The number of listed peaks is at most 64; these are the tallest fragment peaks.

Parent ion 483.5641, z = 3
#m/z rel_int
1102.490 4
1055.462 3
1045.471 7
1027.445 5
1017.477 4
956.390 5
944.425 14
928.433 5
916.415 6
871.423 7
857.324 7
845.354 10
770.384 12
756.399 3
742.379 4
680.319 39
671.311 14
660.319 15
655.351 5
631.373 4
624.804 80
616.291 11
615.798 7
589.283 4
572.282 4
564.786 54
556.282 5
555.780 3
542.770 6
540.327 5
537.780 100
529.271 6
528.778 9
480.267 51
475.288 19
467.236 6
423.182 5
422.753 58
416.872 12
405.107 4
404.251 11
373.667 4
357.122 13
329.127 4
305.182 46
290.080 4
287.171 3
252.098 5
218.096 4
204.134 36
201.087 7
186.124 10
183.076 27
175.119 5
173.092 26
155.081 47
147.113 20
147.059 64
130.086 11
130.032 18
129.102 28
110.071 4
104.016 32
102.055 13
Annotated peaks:
147.113 → y1
204.134 → y2
305.182 → y3
404.251 → y4
475.288 → y5
631.373 → y7
422.753 → y9²⁺
480.267 → y10²⁺
537.780 → y11²⁺
624.804 → y12²⁺
416.872 → y12³⁺
660.319 → y13²⁺
201.087 → b2
129.102 → y1-H2O
130.086 → y1-NH3
186.124 → y2-H2O
287.171 → y3-H2O
528.778 → y11-H2O²⁺
529.271 → y11-NH3²⁺
615.798 → y12-H2O²⁺
616.291 → y12-NH3²⁺
183.076 → b2-H2O
357.122 → b3-H2O
857.324 → b8-H2O
956.390 → b9-H2O
102.055 → a1
173.092 → a2
290.080 → internal C[Propionamide]D
405.107 → internal C[Propionamide]DD
Proposed peptide: EAC[Propionamide]DDGRGVAVTGK
Probability: 90%
PTMs: propionamide on C3 | Chemical formula: C57H97N19O23S | Precursor mass error: -1.4 ppm | Share of listed intensity explained: 61% | Backbone bonds with an ion: 11 of 13 | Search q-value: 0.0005 | Source protein: succinate dehydrogenase (Amuc_0985, B2UQS9) | Observed mass: 1447.670 Da

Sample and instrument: The sample derives from Akkermansia muciniphila ATCC BAA-835. Proteins were cut into peptides with trypsin. The measurements used Orbitrap Exploris 480 as the mass spectrometer and HCD for fragmentation.